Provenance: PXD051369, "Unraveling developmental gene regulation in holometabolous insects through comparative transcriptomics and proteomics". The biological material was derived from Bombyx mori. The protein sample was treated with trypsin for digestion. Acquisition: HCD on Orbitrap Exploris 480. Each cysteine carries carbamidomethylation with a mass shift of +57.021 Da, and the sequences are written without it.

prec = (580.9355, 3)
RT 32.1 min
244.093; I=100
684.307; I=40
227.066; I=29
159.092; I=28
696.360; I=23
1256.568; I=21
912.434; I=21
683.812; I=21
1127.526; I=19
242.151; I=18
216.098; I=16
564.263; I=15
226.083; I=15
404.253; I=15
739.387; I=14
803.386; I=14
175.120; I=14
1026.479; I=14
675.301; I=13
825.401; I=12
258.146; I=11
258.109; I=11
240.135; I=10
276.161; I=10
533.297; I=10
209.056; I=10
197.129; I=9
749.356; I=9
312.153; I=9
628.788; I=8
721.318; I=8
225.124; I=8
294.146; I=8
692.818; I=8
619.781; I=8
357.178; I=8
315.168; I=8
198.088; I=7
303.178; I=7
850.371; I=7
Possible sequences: {"DQIQETNSEYEKEK": "99%"}
Mods: none
Calculated monoisotopic mass: 1739.7850 Da
Matched intensity: 71%
Cleavages seen: 10 of 13
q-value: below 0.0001
Observed mass: 1739.785 Da
Residues whose order the peaks leave open: D1-Q2, K12-K14
Marked peaks:
* 244.093 = b2
* 684.307 = y11-NH3++
* 227.066 = b2-NH3
* 696.360 = y5
* 1256.568 = y10
* 912.434 = y7
* 683.812 = y11-H2O++
* 1127.526 = y9
* 242.151 = int. QI
* 216.098 = a2
* 564.263 = y9++
* 226.083 = b2-H2O
* 404.253 = y3
* 1026.479 = y8
* 825.401 = y6
* 258.146 = y2-H2O
* 258.109 = int. QE
* 533.297 = y4
* 749.356 = y12++
* 628.788 = y10++
* 692.818 = y11++
* 619.781 = y10-H2O++
* 357.178 = b3